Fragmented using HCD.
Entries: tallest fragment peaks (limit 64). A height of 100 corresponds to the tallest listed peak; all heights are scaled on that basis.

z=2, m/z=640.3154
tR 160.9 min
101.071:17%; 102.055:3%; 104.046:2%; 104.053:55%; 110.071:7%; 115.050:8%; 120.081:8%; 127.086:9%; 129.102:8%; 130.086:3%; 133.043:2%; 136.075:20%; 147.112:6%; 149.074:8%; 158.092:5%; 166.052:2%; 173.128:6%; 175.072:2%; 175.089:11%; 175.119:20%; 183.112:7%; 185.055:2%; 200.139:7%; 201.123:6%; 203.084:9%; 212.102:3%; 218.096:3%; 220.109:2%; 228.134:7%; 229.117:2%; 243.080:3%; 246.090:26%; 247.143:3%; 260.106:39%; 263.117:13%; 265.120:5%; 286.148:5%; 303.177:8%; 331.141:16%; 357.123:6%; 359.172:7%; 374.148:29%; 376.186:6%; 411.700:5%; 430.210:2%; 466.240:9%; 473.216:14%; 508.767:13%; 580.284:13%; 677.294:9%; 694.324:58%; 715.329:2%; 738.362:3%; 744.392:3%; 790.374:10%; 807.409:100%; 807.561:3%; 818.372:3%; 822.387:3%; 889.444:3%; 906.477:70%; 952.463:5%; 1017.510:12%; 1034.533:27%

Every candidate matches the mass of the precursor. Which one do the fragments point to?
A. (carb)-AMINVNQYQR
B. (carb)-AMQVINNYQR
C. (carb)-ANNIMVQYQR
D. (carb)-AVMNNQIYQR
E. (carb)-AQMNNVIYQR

(carb)-AMQVINNYQR, listed as B. Matched b and y ions stand at 9 for A, 12 for B, 4 for C, 4 for D and 6 for E.

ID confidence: firm
Peak annotations:
175.119 → y1
303.177 → y2
466.240 → y3
580.284 → y4
694.324 → y5
807.409 → y6
906.477 → y7
1034.533 → y8
115.050 → b1
246.090 → b2
374.148 → b3
473.216 → b4
158.092 → y1-NH3
286.148 → y2-NH3
677.294 → y5-NH3
889.444 → y7-NH3
1017.510 → y8-NH3
357.123 → b3-NH3
218.096 → a2
200.139 → int QV-CO
228.134 → int QV
260.106 → int MQ
359.172 → int MQV
101.071 → imm. Q
104.053 → imm. M
136.075 → imm. Y